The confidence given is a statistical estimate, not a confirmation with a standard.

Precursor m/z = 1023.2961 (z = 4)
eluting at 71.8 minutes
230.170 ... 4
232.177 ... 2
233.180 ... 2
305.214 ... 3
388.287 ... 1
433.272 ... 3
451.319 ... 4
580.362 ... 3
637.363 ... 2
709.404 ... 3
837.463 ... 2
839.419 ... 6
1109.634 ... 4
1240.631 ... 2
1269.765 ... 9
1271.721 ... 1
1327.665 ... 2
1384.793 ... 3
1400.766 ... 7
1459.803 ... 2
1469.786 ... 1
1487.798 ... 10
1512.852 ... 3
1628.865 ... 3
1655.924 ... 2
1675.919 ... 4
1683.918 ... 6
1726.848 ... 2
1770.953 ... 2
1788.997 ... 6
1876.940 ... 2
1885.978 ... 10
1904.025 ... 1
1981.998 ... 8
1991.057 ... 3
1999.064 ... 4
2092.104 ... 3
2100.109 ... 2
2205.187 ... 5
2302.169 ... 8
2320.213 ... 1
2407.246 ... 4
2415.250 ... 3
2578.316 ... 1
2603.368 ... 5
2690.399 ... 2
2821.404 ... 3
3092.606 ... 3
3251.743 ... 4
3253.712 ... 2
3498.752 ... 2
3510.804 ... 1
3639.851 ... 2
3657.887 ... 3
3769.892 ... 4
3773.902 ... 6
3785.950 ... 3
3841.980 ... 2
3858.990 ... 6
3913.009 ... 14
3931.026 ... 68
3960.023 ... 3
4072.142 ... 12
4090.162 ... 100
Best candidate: (+304.21)-QGFSDK(+304.21)ESPVSDLTSDLYQDK(+304.21)QEEK(+304.21)
Est. probability: 0.99
Modified residues: a TMTpro tag on the N-terminus, a TMTpro tag on K6, a TMTpro tag on K21 and a TMTpro tag on K25
Formula: C154[13C]28H289N35[15N]8O61
Theoretical neutral mass: 4089.1536 Da
Error: +0.4 ppm
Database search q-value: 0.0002
Protein match: Microtubule-associated protein 1B (Map1b, P15205)
Residues: 1429-1453
Taxon: Rattus norvegicus
Measured neutral mass: 4089.155 Da
Order taken from the database: G2-F3, S4-D5, P9-V10
Peak assignments:
230.170 ... 4 (unknown)
232.177 ... 2 (unknown)
233.180 ... 2 (unknown)
305.214 ... 3 (tag ion)
388.287 ... 1 (unknown)
433.272 ... 3 (b1+)
451.319 ... 4 (y1+)
580.362 ... 3 (y2+)
637.363 ... 2 (b3+)
709.404 ... 3 (y3+)
837.463 ... 2 (y4+)
839.419 ... 6 (b5+)
1109.634 ... 4 (unknown)
1240.631 ... 2 (unknown)
1269.765 ... 9 (y5+)
1271.721 ... 1 (b6+)
1327.665 ... 2 (unknown)
1384.793 ... 3 (y6+)
1400.766 ... 7 (b7+)
1459.803 ... 2 (a8+)
1469.786 ... 1 (b8-H2O+)
1487.798 ... 10 (b8+)
1512.852 ... 3 (y7+)
1628.865 ... 3 (unknown)
1655.924 ... 2 (a10+)
1675.919 ... 4 (y8+)
1683.918 ... 6 (b10+)
1726.848 ... 2 (unknown)
1770.953 ... 2 (b11+)
1788.997 ... 6 (y9+)
1876.940 ... 2 (unknown)
1885.978 ... 10 (b12+)
1904.025 ... 1 (y10+)
1981.998 ... 8 (unknown)
1991.057 ... 3 (y11+)
1999.064 ... 4 (b13+)
2092.104 ... 3 (y12+)
2100.109 ... 2 (b14+)
2205.187 ... 5 (y13+)
2302.169 ... 8 (b16+)
2320.213 ... 1 (y14+)
2407.246 ... 4 (y15+)
2415.250 ... 3 (b17+)
2578.316 ... 1 (b18+)
2603.368 ... 5 (y17+)
2690.399 ... 2 (y18+)
2821.404 ... 3 (b20+)
3092.606 ... 3 (unknown)
3251.743 ... 4 (y20+)
3253.712 ... 2 (b21+)
3498.752 ... 2 (unknown)
3510.804 ... 1 (b23+)
3639.851 ... 2 (b24+)
3657.887 ... 3 (y24+)
3769.892 ... 4 (unknown)
3773.902 ... 6 (unknown)
3785.950 ... 3 (unknown)
3841.980 ... 2 (unknown)
3858.990 ... 6 (unknown)
3913.009 ... 14 (unknown)
3931.026 ... 68 (unknown)
3960.023 ... 3 (unknown)
4072.142 ... 12 (unknown)
4090.162 ... 100 (p+)

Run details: In terms of species, the sample is from Rattus norvegicus. Experimental condition: material: hippocampus; time: aged (70 weeks old at start); tmt mix: ethanol gavage and water gavage rats; fraction: 22. Proteins were subjected to digestion with trypsin. Acquired on Q Exactive HF.